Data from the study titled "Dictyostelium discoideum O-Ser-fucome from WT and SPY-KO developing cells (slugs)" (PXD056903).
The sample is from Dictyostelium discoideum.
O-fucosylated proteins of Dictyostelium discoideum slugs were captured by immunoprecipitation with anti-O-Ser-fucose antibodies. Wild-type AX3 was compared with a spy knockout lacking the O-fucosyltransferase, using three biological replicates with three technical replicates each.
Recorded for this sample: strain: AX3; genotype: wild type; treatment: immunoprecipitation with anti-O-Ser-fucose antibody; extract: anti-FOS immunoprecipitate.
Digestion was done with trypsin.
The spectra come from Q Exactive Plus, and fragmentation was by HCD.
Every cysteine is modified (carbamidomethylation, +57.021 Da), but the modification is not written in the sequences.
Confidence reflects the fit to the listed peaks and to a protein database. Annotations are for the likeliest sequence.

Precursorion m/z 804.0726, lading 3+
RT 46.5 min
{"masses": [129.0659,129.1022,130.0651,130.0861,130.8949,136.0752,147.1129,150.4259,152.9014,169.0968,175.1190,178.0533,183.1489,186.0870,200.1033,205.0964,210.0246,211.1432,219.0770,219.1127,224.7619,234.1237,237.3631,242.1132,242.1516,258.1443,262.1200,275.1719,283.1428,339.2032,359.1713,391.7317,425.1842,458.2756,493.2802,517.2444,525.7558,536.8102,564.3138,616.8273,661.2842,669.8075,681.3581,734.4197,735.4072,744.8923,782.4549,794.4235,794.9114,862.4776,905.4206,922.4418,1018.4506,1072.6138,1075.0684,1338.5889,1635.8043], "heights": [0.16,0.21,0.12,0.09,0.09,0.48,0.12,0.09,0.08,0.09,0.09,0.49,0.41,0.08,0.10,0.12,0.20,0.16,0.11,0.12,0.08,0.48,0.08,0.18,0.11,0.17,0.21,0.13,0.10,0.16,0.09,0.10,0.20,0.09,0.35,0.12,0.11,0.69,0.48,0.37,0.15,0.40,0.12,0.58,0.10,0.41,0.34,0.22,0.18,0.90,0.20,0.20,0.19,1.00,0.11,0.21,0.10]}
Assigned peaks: 147.1129 [y1+], 275.1719 [y2+], 493.2802 [y4+], 564.3138 [y5+], 339.2032 [y6++], 734.4197 [y7+], 862.4776 [y9+], 1072.6138 [y11+], 536.8102 [y11++], 616.8273 [y12++], 744.8923 [y15++], 794.4235 [y16++], 262.1200 [b2+], 425.1842 [b3+], 922.4418 [b9+], 1338.5889 [b13+], 129.1022 [y1-H2O+], 130.0861 [y1-NH3+], 258.1443 [y2-NH3+], 905.4206 [b9-NH3+], 234.1237 [a2+], 129.0659 [int(GA)], 183.1489 [int(PL-CO)], 186.0870 [int(GAG)], 200.1033 [int(AQ)], 211.1432 [int(PL)], 219.1127 [int(AF)], 242.1516 [int(LGA)], 136.0752 [immonium Y]
Likeliest peptide: NFYGGNGIVGAQCPLGAGIAFAQK (confidence 0.99)
Modifications: only the fixed ones | Molecular formula: C108H164N30O31S | Theoretical neutral mass: 2409.1899 Da | Mass error: +2.5 ppm | Explained intensity: 69% | Cleavages seen: 13 of 23 | Protein's organism: Dictyostelium discoideum | Order not shown by the fragments: N1-F2, G4-I8, G10-Q12, P14-L15, G16-A17, F21-A22